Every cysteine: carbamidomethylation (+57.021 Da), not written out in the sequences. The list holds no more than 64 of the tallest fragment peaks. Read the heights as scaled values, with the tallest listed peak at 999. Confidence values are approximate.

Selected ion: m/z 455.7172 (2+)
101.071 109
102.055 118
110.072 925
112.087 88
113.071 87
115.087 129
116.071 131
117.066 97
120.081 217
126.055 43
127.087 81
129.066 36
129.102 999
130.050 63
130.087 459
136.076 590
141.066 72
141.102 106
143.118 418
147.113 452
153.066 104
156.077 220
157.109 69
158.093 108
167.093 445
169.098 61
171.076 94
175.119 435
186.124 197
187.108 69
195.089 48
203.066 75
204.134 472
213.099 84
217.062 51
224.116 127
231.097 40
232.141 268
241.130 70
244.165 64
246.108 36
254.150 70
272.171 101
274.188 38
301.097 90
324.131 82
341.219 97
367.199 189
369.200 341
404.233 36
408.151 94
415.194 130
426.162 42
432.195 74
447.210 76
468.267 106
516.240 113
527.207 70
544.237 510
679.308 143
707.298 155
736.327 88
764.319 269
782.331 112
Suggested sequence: REEEYGK 95%
Modifications: none
Molecular formula: C38H59N11O15
Precursor error: +0.7 ppm
Bonds covered: 4 of 6
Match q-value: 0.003
From protein: Filaggrin (FLG, P20930)
Protein positions: 169-175
Organism: Homo sapiens
Precursor neutral mass: 909.420 Da
Specificity: one end was not made by the enzyme
Peak assignments: y1 at 147.113; y2 at 204.134; y3 at 367.199; b3 at 415.194; b4 at 544.237; b5 at 707.298; b6 at 764.319; y1-H2O at 129.102; y1-NH3 at 130.087; y2-H2O at 186.124; y2-NH3 at 187.108; b4-NH3 at 527.207; a4 at 516.240; a5 at 679.308; a6 at 736.327; imm E at 102.055; imm R-NH3 at 112.087; imm Y at 136.076

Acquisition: Taxon: Homo sapiens. Conditions of this sample: material: skin stratum corneum (tape strip); clinical group: actinic keratosis lesion. The peptides come from proteins digested with trypsin. Acquisition details: instrument Q Exactive, fragmentation HCD.